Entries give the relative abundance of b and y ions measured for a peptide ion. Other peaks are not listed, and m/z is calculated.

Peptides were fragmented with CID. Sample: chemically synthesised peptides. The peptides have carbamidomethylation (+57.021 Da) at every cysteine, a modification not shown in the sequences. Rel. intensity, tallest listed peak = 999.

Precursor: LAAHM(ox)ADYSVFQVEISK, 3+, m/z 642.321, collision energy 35
    185.128 <5> b2
    197.116 <19> b4^2
    234.145 <106> y2
    256.166 <5> b3
    347.229 <152> y3
    352.203 <18> y6^2
    363.666 <33> b7^2
    425.737 <392> y7^2
    445.197 <50> b8^2
    475.271 <91> y8^2
    476.271 <268> y4
    488.713 <181> b9^2
    518.787 <48> y9^2
    538.247 <354> b10^2
    540.260 <46> b5
    575.340 <608> y5
    600.319 <58> y10^2
    611.297 <165> b6
    611.782 <165> b11^2
    675.811 <375> b12^2
    693.351 <16> y12^2
    703.398 <314> y6
    725.345 <248> b13^2
    726.324 <73> b7
    766.869 <23> y13^2
    789.867 <264> b14^2
    835.398 <7> y14^2
    846.409 <241> b15^2
    850.467 <999> y7
    870.917 <10> y15^2
    889.387 <140> b8
    889.925 <140> b16^2
    949.535 <75> y8
    976.419 <87> b9
    1036.567 <36> y9
    1075.488 <216> b10
    1199.631 <9> y10
    1222.556 <28> b11
    1350.615 <7> b12

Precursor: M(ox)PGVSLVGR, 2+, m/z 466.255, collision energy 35
    175.119 <29> y1
    232.140 <133> y2
    245.095 <248> b2
    266.166 <15> y5^2
    302.117 <57> b3
    331.209 <149> y3
    344.211 <12> y7^2
    392.737 <154> y8^2
    401.185 <427> b4
    444.293 <337> y4
    488.217 <65> b5
    531.325 <999> y5
    601.301 <40> b6
    630.393 <153> y6
    687.415 <704> y7
    700.370 <66> b7
    757.391 <11> b8
    784.468 <210> y8

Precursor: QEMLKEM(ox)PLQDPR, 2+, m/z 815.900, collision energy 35
    258.108 <16> b2
    272.172 <999> y2
    363.201 <4> y6^2
    380.189 <5> b6^2
    387.199 <19> y3
    389.149 <32> b3
    453.707 <10> b7^2
    501.240 <8> y8^2
    502.233 <32> b4
    515.257 <25> y4
    565.287 <7> y9^2
    621.829 <10> y10^2
    622.804 <7> b10^2
    628.341 <24> y5
    630.328 <22> b5
    680.318 <9> b11^2
    687.349 <101> y11^2
    725.394 <165> y6
    759.371 <42> b6
    872.429 <89> y7
    906.406 <47> b7
    1001.472 <128> y8
    1003.459 <4> b8
    1116.543 <15> b9
    1129.567 <64> y9
    1242.651 <42> y10
    1244.601 <25> b10
    1359.628 <975> b11
    1373.692 <7> y11
    1456.681 <7> b12
    1502.734 <7> y12

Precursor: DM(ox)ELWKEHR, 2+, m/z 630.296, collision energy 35
    175.119 <1> y1
    263.070 <217> b2
    285.161 <9> y4^2
    312.178 <828> y2
    378.201 <53> y5^2
    392.112 <247> b3
    410.189 <26> b6^2
    434.743 <167> y6^2
    441.220 <509> y3
    499.264 <150> y7^2
    505.196 <228> b4
    543.240 <125> b8^2
    569.315 <679> y4
    572.782 <999> y8^2
    691.276 <192> b5
    755.395 <857> y5
    819.371 <50> b6
    868.479 <331> y6
    948.413 <394> b7
    997.521 <178> y7
    1085.472 <184> b8
    1144.557 <3> y8

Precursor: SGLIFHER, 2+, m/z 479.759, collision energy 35
    145.061 <3> b2
    175.119 <42> y1
    258.145 <322> b3
    294.648 <26> y4^2
    304.162 <93> y2
    328.182 <1> b6^2
    351.190 <229> y5^2
    371.229 <78> b4
    407.732 <204> y6^2
    436.243 <101> y7^2
    441.220 <327> y3
    518.297 <33> b5
    588.289 <999> y4
    655.356 <56> b6
    701.373 <350> y5
    784.399 <52> b7
    814.457 <19> y6
    871.478 <3> y7

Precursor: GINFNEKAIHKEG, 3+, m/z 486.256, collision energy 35
    167.092 <1> y3^2
    171.113 <43> b2
    205.082 <4> y2
    235.622 <5> y4^2
    285.156 <18> b3
    292.164 <5> y5^2
    327.682 <7> y6^2
    333.177 <12> y3
    391.730 <22> y7^2
    402.206 <4> b7^2
    432.224 <14> b4
    437.725 <14> b8^2
    456.251 <20> y8^2
    470.236 <49> y4
    494.267 <2> b9^2
    513.272 <53> y9^2
    546.267 <3> b5
    562.796 <8> b10^2
    583.320 <14> y5
    586.807 <142> y10^2
    626.844 <17> b11^2
    643.828 <999> y11^2
    654.357 <16> y6
    675.310 <5> b6
    691.365 <8> b12^2
    700.370 <3> y12^2
    782.452 <11> y7
    803.405 <2> b7
    874.442 <15> b8
    911.495 <1> y8
    987.526 <3> b9
    1025.537 <2> y9

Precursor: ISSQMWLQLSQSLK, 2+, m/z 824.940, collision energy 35
    260.197 <24> y2
    288.155 <4> b3
    347.229 <247> y3
    402.235 <4> y7^2
    416.214 <76> b4
    475.287 <230> y4
    547.254 <141> b5
    551.816 <5> y9^2
    562.320 <749> y5
    617.337 <25> y10^2
    675.404 <576> y6
    681.366 <97> y11^2
    724.882 <258> y12^2
    733.334 <307> b6
    803.462 <910> y7
    846.418 <189> b7
    916.546 <983> y8
    974.476 <281> b8
    1087.560 <323> b9
    1102.625 <999> y9
    1174.593 <120> b10
    1233.666 <329> y10
    1302.651 <168> b11
    1361.725 <30> y11
    1389.683 <41> b12
    1448.757 <45> y12
    1502.767 <99> b13
    1535.789 <12> y13

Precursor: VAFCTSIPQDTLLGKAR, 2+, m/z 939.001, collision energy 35
    318.181 <6> b3
    374.251 <5> y3
    431.272 <26> y4
    437.261 <3> y8^2
    478.212 <11> b4
    501.291 <13> y9^2
    544.357 <29> y5
    549.817 <9> y10^2
    579.260 <5> b5
    606.359 <6> y11^2
    657.441 <14> y6
    666.292 <12> b6
    758.488 <142> y7
    779.376 <45> b7
    780.414 <54> y14^2
    816.427 <5> b15^2
    851.945 <6> b16^2
    853.948 <81> y15^2
    873.515 <28> y8
    876.428 <4> b8
    889.467 <26> y16^2
    1001.574 <15> y9
    1004.487 <2> b9
    1098.627 <999> y10
    1119.514 <16> b10
    1211.711 <69> y11
    1220.562 <1> b11
    1298.743 <60> y12
    1399.790 <38> y13
    1446.730 <9> b13
    1503.751 <4> b14
    1559.821 <5> y14
    1631.846 <5> b15
    1702.883 <13> b16
    1706.889 <3> y15

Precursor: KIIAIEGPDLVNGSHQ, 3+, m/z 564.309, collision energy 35
    178.139 <1> b3^2
    186.087 <3> y3^2
    242.186 <14> b2
    270.199 <15> b5^2
    271.620 <40> y5^2
    284.135 <80> y2
    321.154 <59> y6^2
    334.721 <16> b6^2
    355.270 <73> b3
    363.231 <7> b7^2
    371.167 <55> y3
    377.696 <36> y7^2
    426.307 <120> b4
    428.189 <271> y4
    435.209 <12> y8^2
    469.271 <62> b9^2
    483.736 <167> y9^2
    512.246 <487> y10^2
    525.813 <297> b10^2
    539.392 <644> b5
    542.232 <999> y5
    575.348 <244> b11^2
    576.768 <343> y11^2
    632.369 <296> b12^2
    633.310 <169> y12^2
    641.300 <346> y6
    660.880 <57> b13^2
    668.434 <220> b6
    668.828 <220> y13^2
    704.396 <158> b14^2
    725.370 <161> y14^2
    725.456 <161> b7
    754.384 <49> y7
    772.925 <291> b15^2
    781.912 <58> y15^2
    822.508 <3> b8
    869.411 <21> y8
    937.535 <117> b9
    966.464 <17> y9
    1023.485 <20> y10
    1050.619 <101> b10
    1149.688 <29> b11
    1152.528 <5> y11
    1265.612 <1> y12

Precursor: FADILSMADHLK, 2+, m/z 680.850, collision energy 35
    219.113 <41> b2
    260.197 <29> y2
    334.140 <329> b3
    397.256 <73> y3
    401.200 <25> y7^2
    447.224 <161> b4
    457.742 <22> y8^2
    512.283 <156> y4
    514.284 <70> y9^2
    551.255 <10> b10^2
    560.308 <160> b5
    571.797 <293> y10^2
    583.320 <221> y5
    607.316 <113> y11^2
    607.797 <113> b11^2
    647.340 <83> b6
    714.360 <254> y6
    778.380 <27> b7
    801.392 <999> y7
    849.417 <40> b8
    914.476 <750> y8
    964.444 <31> b9
    1027.560 <105> y9
    1101.503 <68> b10
    1142.587 <120> y10
    1213.625 <10> y11
    1214.587 <89> b11

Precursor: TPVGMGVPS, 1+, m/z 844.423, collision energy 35
    298.176 <10> b3
    302.171 <1> y3
    355.198 <6> b4
    359.193 <1> y4
    486.238 <28> b5
    490.233 <4> y5
    543.260 <66> b6
    547.254 <13> y6
    642.328 <999> b7
    646.323 <5> y7
    739.381 <29> b8
    743.376 <4> y8

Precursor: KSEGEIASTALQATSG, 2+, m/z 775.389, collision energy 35
    216.134 <1> b2
    264.119 <57> y3
    335.156 <102> y4
    345.177 <20> b3
    402.198 <14> b4
    452.225 <3> b9^2
    463.215 <195> y5
    487.743 <19> b10^2
    531.241 <160> b5
    544.285 <42> b11^2
    576.299 <214> y6
    608.314 <188> b12^2
    643.833 <299> b13^2
    644.325 <779> b6
    647.336 <155> y7
    694.357 <999> b14^2
    715.362 <741> b7
    737.873 <447> b15^2
    748.384 <282> y8
    802.394 <288> b8
    835.416 <302> y9
    903.442 <344> b9
    906.453 <296> y10
    974.479 <430> b10
    1019.537 <117> y11
    1087.563 <655> b11
    1148.579 <7> y12
    1205.601 <28> y13
    1215.622 <590> b12
    1286.659 <389> b13
    1334.643 <18> y14
    1387.706 <29> b14
    1421.675 <4> y15

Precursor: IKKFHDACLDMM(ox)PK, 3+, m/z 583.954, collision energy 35
    196.104 <6> y3^2
    242.186 <86> b2
    244.166 <90> y2
    259.178 <6> b4^2
    261.624 <5> y4^2
    327.708 <68> b5^2
    370.281 <10> b3
    375.680 <14> y6^2
    385.221 <210> b6^2
    391.201 <53> y3
    420.740 <216> b7^2
    455.695 <97> y7^2
    491.214 <90> y8^2
    500.755 <343> b8^2
    517.350 <81> b4
    522.241 <414> y4
    548.727 <121> y9^2
    557.297 <302> b9^2
    614.811 <213> b10^2
    617.257 <170> y10^2
    637.268 <376> y5
    654.409 <93> b5
    680.331 <67> b11^2
    690.791 <264> y11^2
    750.352 <295> y6
    753.849 <200> b12^2
    754.838 <999> y12^2
    769.436 <266> b6
    802.375 <13> b13^2
    818.886 <379> y13^2
    840.473 <112> b7
    910.383 <212> y7
    981.420 <165> y8
    1000.503 <19> b8
    1096.447 <66> y9
    1113.587 <1> b9
    1228.614 <4> b10
    1233.506 <12> y10
    1359.655 <1> b11
    1380.574 <6> y11